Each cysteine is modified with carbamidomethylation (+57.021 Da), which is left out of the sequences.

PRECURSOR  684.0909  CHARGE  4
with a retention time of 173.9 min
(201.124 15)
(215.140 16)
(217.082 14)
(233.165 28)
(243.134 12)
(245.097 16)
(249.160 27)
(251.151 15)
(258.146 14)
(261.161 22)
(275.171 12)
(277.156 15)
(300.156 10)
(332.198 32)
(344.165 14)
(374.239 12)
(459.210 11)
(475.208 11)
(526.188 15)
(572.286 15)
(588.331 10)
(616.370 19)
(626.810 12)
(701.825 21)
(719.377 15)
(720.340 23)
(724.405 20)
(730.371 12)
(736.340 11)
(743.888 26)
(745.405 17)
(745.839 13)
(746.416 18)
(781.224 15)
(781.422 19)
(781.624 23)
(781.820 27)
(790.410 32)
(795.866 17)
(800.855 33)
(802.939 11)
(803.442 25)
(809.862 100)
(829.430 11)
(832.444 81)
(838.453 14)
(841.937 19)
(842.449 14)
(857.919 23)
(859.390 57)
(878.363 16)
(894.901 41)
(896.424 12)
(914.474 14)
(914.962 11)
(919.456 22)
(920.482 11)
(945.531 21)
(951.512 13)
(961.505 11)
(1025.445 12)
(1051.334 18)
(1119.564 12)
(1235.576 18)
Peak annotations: b14²⁺ 809.86, y7 832.44, b15²⁺ 859.39, b16²⁺ 894.90, b14-H2O²⁺ 800.86, y8 945.53, b12²⁺ 701.83, y5 616.37, y6 745.41, b5 526.19, y2-NH3 258.15, y2 275.17, y3 374.24, internal LESE 459.21, b13-H2O²⁺ 736.34, internal EVA 300.16
Likeliest peptide: SDEGHPFRAYLESEVAISEELVQK
Assignment confidence: 0.90
Modifications: none; Elemental formula: C120H185N31O42; Precursor error: +1.9 ppm; Matched intensity: 37%; Bond coverage: 10 of 23; Source protein: Reticulon-4 (Rtn4, Q99P72); Order not fixed by the main ion series: S1-H5, P6-E12, S13-E14, E20-L21, Q23-K24

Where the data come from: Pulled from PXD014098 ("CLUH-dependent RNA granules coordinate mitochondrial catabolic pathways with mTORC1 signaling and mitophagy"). In terms of species, the sample is from Mus musculus. Recorded for this sample: material: primary hepatocytes; genotype: liver-specific Cluh knockout. Peptides were produced with trypsin as the protease. The spectra come from Q Exactive, and fragmentation was by HCD.